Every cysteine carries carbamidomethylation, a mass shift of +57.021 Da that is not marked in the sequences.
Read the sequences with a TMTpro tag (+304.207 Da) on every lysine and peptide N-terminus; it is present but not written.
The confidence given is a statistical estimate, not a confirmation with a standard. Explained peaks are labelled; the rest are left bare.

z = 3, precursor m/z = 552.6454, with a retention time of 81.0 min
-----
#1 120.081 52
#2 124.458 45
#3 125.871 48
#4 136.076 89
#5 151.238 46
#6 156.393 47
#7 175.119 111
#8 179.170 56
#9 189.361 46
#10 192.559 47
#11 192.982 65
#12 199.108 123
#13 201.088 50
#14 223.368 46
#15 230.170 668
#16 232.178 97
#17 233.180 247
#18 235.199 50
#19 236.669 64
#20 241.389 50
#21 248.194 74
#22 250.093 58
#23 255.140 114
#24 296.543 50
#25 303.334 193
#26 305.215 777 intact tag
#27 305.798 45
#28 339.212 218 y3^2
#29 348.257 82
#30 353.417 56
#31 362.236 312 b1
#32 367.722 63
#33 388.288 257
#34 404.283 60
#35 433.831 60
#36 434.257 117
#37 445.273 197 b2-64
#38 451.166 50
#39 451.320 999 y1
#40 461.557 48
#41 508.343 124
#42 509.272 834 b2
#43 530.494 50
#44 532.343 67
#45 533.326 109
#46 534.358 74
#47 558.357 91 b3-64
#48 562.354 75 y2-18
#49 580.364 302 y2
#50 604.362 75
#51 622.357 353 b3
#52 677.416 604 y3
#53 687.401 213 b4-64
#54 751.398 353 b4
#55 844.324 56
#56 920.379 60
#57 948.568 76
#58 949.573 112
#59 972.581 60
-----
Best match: GM[Oxidation]IEVEPEK - high, 99%
Modified residues: oxidation on M2
Chemical formula: C60[13C]14H124N12[15N]4O23S
Calculated mass: 1654.9097 Da
Precursor mass error: +2.8 ppm
Bonds covered: 7 of 8
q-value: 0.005
Observed mass: 1654.914 Da

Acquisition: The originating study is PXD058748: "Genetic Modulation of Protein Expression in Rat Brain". The sample derives from Rattus norvegicus. Conditions of this sample: material: whole brain. The peptides come from proteins digested with trypsin. Precursors were fragmented using HCD; instrument: Orbitrap Fusion.